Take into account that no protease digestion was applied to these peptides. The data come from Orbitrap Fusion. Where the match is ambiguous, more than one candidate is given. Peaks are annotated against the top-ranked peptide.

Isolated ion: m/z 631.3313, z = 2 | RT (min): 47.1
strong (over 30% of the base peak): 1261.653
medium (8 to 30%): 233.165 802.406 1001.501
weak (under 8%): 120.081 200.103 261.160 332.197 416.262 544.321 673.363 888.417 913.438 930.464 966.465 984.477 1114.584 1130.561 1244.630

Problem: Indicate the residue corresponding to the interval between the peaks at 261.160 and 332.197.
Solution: The residue matching the gap of 71.037 is alanine (A), residue mass 71.037.

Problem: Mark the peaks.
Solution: 416.262 y3 +RQL, 544.321 y4 +Q, 673.363 y5 +E, 802.406 y6 +E, 930.464 y7 +Q, 1001.501 y8 +A, 1114.584 y9 +L, 261.160 b2 +FL, 332.197 b3 +A, 1130.561 b9, 913.438 y7-NH3, 233.165 a2, 1261.653 prec, 200.103 internal-AQ, 120.081 imm(F)

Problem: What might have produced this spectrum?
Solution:
1) FLAQEEQRQL	99%